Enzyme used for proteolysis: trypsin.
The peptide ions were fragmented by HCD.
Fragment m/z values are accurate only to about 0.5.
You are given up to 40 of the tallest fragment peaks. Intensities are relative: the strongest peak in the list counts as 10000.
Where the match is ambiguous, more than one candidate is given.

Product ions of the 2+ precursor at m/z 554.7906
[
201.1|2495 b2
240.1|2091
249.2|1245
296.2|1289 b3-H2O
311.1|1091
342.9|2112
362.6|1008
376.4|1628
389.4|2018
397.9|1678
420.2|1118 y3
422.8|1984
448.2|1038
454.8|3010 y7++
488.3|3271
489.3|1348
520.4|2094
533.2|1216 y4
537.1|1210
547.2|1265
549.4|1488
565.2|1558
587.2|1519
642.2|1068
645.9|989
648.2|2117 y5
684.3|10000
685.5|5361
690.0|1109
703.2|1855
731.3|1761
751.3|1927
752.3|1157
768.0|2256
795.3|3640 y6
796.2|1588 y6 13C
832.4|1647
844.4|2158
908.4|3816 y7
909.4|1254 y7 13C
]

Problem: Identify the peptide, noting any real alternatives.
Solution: TVIM(ox)DLC(cam)IK - 0.99

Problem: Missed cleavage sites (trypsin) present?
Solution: No.

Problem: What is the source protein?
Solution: Uncharacterized protein YneT (yneT, Q45065), residues 120 to 128.